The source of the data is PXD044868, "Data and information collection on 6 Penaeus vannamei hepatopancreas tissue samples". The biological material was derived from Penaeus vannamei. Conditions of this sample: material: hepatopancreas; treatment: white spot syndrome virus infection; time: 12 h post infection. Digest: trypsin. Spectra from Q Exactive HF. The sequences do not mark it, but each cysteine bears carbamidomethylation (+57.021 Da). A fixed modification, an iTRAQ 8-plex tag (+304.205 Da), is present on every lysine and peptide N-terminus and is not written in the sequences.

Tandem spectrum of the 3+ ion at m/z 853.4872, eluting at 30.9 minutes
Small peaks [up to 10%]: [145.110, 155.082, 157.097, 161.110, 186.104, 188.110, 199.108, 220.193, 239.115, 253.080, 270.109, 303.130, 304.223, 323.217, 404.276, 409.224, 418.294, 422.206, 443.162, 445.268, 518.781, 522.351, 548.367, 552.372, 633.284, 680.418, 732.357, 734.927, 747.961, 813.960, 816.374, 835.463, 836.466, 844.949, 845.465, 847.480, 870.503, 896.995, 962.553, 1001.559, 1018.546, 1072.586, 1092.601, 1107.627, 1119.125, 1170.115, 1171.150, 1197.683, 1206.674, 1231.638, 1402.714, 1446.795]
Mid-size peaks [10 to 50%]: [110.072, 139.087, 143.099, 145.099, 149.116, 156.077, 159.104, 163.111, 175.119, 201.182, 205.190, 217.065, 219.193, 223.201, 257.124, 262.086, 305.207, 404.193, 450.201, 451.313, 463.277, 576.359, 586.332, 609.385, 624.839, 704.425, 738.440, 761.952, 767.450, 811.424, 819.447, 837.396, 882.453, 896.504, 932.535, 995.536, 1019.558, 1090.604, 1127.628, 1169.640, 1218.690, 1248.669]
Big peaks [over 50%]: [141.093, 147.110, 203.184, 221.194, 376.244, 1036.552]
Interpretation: ASLQDLSAKPGDSASAK
Estimated confidence: secure
Mods: only the fixed ones
Elemental formula: C89[13C]21H188N29[15N]3O36
Calculated monoisotopic mass: 2557.4480 Da
Precursor mass error: -3.2 ppm
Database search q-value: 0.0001
Protein: Putative von Willebrand factor A domain-containing protein 7 (C7M84_010982, A0A3R7NYX3)
Position in protein: 661-677
Measured neutral mass: 2557.440 Da
Termini: one end was not made by the enzyme
Order taken from the database: P10-D12
Fragment assignments:
b1 376.244
b2-18 445.268
y1 451.313
b2 463.277
y8(2+) 518.781
y2 522.351
a3 548.367
b3 576.359
y3 609.385
y4 680.418
b4 704.425
y9(2+) 734.927
b9(2+) 761.952
y5 767.450
y11(2+) 813.960
b5 819.447
parent-18(3+) 847.480
y12(2+) 870.503
b12(2+) 896.504
b6 932.535
b7-18 1001.559
y8-18 1018.546
b7 1019.558
y8 1036.552
b8-18 1072.586
b8 1090.604